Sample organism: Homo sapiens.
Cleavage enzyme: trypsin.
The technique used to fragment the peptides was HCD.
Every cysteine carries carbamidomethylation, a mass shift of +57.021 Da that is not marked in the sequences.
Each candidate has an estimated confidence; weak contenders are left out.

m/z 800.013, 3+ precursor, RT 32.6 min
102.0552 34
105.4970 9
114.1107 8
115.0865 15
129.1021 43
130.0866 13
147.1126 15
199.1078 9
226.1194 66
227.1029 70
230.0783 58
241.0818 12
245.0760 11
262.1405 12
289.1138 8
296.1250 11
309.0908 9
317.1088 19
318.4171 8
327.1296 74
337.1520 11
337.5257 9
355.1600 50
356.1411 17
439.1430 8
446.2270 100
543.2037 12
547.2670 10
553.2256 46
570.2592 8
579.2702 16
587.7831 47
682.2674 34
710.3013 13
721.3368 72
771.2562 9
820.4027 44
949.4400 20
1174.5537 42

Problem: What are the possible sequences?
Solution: DNSPEPNDPEEPQEVSSTPSDK
Conf.: 0.99

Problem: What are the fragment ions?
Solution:
102.0552	Imm-E
129.1021	y1-H2O
130.0866	y1-NH3
147.1126	y1
199.1078	int TP
226.1194	int PQ
227.1029	int PE
230.0783	b2
262.1405	y2
289.1138	a3
317.1088	b3
327.1296	int PND
337.1520	int EPQ-H2O
355.1600	int EPQ
446.2270	y4
543.2037	b5
547.2670	y5
553.2256	int PEPND
579.2702	y11-NH3++
587.7831	y11++
682.2674	int PNDPEE
710.3013	int PEEPQE
721.3368	y7
820.4027	y8
949.4400	y9
1174.5537	y11